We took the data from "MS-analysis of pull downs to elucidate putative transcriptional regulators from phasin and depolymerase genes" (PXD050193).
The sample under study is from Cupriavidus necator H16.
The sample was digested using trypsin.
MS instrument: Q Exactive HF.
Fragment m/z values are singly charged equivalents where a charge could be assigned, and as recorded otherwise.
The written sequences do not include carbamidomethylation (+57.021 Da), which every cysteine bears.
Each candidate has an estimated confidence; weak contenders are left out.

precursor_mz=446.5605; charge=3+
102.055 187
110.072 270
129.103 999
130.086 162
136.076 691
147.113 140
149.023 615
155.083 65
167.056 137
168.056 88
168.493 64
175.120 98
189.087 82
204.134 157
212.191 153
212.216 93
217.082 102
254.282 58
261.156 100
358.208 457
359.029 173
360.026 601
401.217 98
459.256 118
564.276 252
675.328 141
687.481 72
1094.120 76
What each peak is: 147.113 -> y1, 204.134 -> y2, 261.156 -> y3, 358.208 -> y4, 459.256 -> y5, 675.328 -> y7, 401.217 -> b5, 564.276 -> b6, 129.103 -> y1-H2O, 130.086 -> y1-NH3, 102.055 -> immonium E, 136.076 -> immonium Y
Proposed peptide: KGSGAYVSETPGGK, confident
Modified residues: none; Elemental formula: C57H92N16O21; Theoretical neutral mass: 1336.6623 Da; Share of listed intensity explained: 56%; Backbone bonds with an ion: 8 of 13; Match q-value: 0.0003; Species: Cupriavidus necator; Neutral mass: 1336.660 Da; Residues whose order the peaks leave open: K1-A5, S8-E9